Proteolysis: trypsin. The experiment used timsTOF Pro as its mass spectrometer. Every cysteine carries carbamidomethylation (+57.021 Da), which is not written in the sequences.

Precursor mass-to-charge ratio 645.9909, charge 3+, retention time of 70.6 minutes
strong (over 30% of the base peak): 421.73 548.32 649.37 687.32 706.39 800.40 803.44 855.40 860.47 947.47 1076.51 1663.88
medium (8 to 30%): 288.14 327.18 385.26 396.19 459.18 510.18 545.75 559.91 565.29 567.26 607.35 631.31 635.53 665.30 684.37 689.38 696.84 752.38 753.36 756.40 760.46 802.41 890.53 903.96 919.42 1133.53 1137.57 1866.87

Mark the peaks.
385.26 y3 | 421.73 y8-H2O^2 | 548.32 y4 | 567.26 b10^2 | 649.37 y5 | 687.32 b6 | 706.39 y6 | 800.40 b7 | 803.44 y7 | 860.47 y8 | 947.47 b8 | 1076.51 b9 | 1133.53 b10

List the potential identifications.
KAGDEWLFEGPGTYIPR
Est. probability: 99%

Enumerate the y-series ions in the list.
y3, y4, y5, y6, y7 and y8.

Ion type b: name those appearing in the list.
b6, b7, b8, b9 and b10.